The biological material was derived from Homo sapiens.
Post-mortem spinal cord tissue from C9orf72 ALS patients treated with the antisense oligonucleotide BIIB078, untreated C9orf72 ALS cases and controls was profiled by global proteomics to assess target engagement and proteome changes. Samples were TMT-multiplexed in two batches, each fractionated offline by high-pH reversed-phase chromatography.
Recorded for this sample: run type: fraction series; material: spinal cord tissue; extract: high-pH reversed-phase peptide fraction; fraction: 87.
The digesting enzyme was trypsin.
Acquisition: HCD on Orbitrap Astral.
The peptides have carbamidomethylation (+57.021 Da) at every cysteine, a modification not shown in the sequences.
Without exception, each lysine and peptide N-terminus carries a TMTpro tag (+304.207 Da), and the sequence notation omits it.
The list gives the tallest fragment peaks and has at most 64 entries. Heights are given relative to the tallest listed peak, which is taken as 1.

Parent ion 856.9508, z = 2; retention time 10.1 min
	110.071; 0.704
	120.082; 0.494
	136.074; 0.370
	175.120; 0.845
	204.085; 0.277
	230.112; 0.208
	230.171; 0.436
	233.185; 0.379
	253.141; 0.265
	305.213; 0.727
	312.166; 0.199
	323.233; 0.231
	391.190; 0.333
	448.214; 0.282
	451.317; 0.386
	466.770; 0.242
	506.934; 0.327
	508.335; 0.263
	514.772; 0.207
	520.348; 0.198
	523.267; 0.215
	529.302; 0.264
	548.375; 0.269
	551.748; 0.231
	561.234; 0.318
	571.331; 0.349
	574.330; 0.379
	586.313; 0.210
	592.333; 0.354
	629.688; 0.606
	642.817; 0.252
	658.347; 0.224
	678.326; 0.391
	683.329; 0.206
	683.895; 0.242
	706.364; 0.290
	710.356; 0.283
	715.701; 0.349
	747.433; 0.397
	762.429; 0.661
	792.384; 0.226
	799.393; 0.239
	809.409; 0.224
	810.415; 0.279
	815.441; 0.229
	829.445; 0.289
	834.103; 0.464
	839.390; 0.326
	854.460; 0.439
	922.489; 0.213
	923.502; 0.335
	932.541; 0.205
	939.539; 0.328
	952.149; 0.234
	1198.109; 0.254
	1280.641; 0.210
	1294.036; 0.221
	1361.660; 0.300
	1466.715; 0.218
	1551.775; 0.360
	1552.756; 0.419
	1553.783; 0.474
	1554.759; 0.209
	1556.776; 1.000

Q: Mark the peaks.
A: y1 +R (175.120); y3 +TD (391.190); y4 +G (448.214); y6 +VM (678.326); b4 (809.409); b5 +L (922.489); y5-18 (561.234); b4-17 (792.384); immonium F (120.082); whole tag (305.213)

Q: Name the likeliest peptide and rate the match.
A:
1. EFNNLLVMGTDR (0.99)

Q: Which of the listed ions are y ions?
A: y1, y3, y4 and y6.